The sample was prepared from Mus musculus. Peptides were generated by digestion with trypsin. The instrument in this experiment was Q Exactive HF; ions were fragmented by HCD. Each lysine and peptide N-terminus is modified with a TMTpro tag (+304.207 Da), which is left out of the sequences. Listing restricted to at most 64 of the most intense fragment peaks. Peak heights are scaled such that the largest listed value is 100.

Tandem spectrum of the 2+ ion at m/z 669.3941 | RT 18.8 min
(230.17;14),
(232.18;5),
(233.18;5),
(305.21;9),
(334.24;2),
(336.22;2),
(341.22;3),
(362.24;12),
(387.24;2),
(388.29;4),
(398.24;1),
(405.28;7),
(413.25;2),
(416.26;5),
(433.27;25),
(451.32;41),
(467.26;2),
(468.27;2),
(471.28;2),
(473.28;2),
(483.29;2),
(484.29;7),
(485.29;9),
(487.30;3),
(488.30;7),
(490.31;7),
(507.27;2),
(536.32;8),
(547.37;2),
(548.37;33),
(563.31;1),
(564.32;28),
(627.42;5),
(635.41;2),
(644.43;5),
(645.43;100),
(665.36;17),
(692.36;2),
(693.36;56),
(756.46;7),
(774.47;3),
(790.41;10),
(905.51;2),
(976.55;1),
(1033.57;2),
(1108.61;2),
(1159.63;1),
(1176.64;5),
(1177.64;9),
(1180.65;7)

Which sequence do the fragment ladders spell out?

The neutral mass of the precursor (m/z 669.3941, 2+) is 1336.774 Da.

In the y series, reading runs from the C-terminus and begins at water plus a proton (19.018):
y1 451.32: +432.30 = K(+304.21)
y2 548.37: +97.05 = P
y3 645.43: +97.06 = P
y4 774.47: +129.04 = E
y5 905.51: +131.04 = M
y6 976.55: +71.04 = A
The last y ion falls 361.23 short of MH+, which corresponds to G with the terminal +304.21

The b series is read from the N-terminus and starts from a proton (1.007):
b1 362.24: +361.23 = G with the terminal +304.21
b2 433.27: +71.03 = A
b3 564.32: +131.05 = M
b4 693.36: +129.04 = E
b5 790.41: +97.05 = P
How far from the last b ion to MH+ minus water? 529.36 = a gap that fits K(+304.21) + P (order open)

Peptide match GAMEPPK; calc. mass 1336.767 Da.

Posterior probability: 99%
Matched peaks: 305.21 intact tag | 334.24 a1 | 362.24 b1 | 405.28 a2 | 433.27 b2 | 451.32 y1 | 536.32 a3 | 548.37 y2 | 564.32 b3 | 627.42 y3-H2O | 645.43 y3 | 665.36 a4 | 693.36 b4 | 756.46 y4-H2O | 774.47 y4 | 790.41 b5 | 905.51 y5 | 976.55 y6